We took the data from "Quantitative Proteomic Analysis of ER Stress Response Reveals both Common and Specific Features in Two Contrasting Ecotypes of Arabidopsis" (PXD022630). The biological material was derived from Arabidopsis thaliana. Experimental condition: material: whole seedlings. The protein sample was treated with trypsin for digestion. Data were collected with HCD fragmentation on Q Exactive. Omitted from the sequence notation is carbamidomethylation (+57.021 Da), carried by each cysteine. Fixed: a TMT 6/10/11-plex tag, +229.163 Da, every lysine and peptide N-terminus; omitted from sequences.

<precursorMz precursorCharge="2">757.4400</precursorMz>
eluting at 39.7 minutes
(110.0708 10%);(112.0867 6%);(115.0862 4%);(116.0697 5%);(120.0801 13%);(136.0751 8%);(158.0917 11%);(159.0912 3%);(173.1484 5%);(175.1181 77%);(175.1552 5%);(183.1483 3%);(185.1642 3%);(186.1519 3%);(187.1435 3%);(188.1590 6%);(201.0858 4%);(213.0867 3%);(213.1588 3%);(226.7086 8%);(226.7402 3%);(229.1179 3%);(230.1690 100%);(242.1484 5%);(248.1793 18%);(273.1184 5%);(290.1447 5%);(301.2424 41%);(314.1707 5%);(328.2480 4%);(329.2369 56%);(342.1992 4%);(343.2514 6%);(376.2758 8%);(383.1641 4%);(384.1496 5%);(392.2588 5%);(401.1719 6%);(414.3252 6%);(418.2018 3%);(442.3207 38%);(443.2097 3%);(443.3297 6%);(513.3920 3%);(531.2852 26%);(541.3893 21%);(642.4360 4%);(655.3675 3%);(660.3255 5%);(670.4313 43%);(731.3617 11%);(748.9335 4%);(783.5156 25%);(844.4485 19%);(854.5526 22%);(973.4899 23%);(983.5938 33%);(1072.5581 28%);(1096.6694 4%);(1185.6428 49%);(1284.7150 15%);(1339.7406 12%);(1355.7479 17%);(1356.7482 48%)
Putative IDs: {"VLVELAELQDR": "99%"}
PTMs: only the fixed ones
Molecular formula: C64[13C]4H117N16[15N]O21
Monoisotopic mass: 1512.8714 Da
Intensity explained: 76%
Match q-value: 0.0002
What each peak is:
(110.0708 10%) (none);(112.0867 6%) (R-NH3 immonium);(115.0862 4%) (none);(116.0697 5%) (none);(120.0801 13%) (none);(136.0751 8%) (none);(158.0917 11%) (y1-NH3);(159.0912 3%) (none);(173.1484 5%) (none);(175.1181 77%) (y1);(175.1552 5%) (none);(183.1483 3%) (none);(185.1642 3%) (internal LV-CO);(186.1519 3%) (none);(187.1435 3%) (none);(188.1590 6%) (none);(201.0858 4%) (internal AE);(213.0867 3%) (none);(213.1588 3%) (internal LV);(226.7086 8%) (none);(226.7402 3%) (none);(229.1179 3%) (internal VE);(230.1690 100%) (tag ion);(242.1484 5%) (internal LQ);(248.1793 18%) (none);(273.1184 5%) (y2-NH3);(290.1447 5%) (y2);(301.2424 41%) (a1);(314.1707 5%) (internal ELA);(328.2480 4%) (none);(329.2369 56%) (b1);(342.1992 4%) (internal LVE);(343.2514 6%) (none);(376.2758 8%) (none);(383.1641 4%) (none);(384.1496 5%) (none);(392.2588 5%) (none);(401.1719 6%) (y3-NH3);(414.3252 6%) (a2);(418.2018 3%) (y3);(442.3207 38%) (b2);(443.2097 3%) (internal ELAE);(443.3297 6%) (b2 iso1);(513.3920 3%) (a3);(531.2852 26%) (y4);(541.3893 21%) (b3);(642.4360 4%) (a4);(655.3675 3%) (none);(660.3255 5%) (y5);(670.4313 43%) (b4);(731.3617 11%) (y6);(748.9335 4%) (parent-NH3++);(783.5156 25%) (b5);(844.4485 19%) (y7);(854.5526 22%) (b6);(973.4899 23%) (y8);(983.5938 33%) (b7);(1072.5581 28%) (y9);(1096.6694 4%) (b8);(1185.6428 49%) (y10);(1284.7150 15%) (none);(1339.7406 12%) (none);(1355.7479 17%) (none);(1356.7482 48%) (none)